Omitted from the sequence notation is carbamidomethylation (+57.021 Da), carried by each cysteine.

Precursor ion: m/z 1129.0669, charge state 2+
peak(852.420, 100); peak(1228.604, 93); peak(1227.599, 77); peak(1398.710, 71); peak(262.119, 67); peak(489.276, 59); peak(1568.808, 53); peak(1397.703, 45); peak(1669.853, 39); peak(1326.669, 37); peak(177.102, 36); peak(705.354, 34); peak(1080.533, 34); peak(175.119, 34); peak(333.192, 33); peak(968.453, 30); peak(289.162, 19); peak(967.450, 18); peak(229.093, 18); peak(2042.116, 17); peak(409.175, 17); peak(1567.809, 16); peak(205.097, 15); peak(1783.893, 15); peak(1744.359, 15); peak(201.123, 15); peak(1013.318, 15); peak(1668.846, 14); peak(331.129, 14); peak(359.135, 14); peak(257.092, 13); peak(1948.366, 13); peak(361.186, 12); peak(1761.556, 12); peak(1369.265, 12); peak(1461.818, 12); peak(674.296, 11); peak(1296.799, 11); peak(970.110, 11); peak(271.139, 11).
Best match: GFGVNNTGLAVFLDFSESINR
Confidence: almost certain, 99%
Next best: none found
PTMs: none | Molecular formula: C101H153N27O32 | Theoretical neutral mass: 2256.1175 Da | Mass error: +0.8 ppm | Explained intensity: 73% | Backbone bonds with an ion: 15 of 20 | Precursor neutral mass: 2256.119 Da
Annotation:
peak(852.420, 100) y7; peak(1228.604, 93) y10+i; peak(1227.599, 77) y10; peak(1398.710, 71) y12+i; peak(262.119, 67) b3; peak(489.276, 59) y4; peak(1568.808, 53) unknown; peak(1397.703, 45) y12; peak(1669.853, 39) unknown; peak(1326.669, 37) y11; peak(177.102, 36) a2; peak(705.354, 34) y6; peak(1080.533, 34) y9; peak(175.119, 34) y1; peak(333.192, 33) a4; peak(968.453, 30) unknown; peak(289.162, 19) y2; peak(967.450, 18) y8; peak(229.093, 18) int. NN; peak(2042.116, 17) unknown; peak(409.175, 17) unknown; peak(1567.809, 16) y14; peak(205.097, 15) b2; peak(1783.893, 15) unknown; peak(1744.359, 15) unknown; peak(201.123, 15) int. SI; peak(1013.318, 15) unknown; peak(1668.846, 14) y15; peak(331.129, 14) unknown; peak(359.135, 14) unknown; peak(257.092, 13) unknown; peak(1948.366, 13) unknown; peak(361.186, 12) b4; peak(1761.556, 12) unknown; peak(1369.265, 12) unknown; peak(1461.818, 12) unknown; peak(674.296, 11) unknown; peak(1296.799, 11) unknown; peak(970.110, 11) unknown; peak(271.139, 11) int. GVN.

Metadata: Proteins were cut into peptides with trypsin. The spectra come from Q Exactive, and fragmentation was by HCD.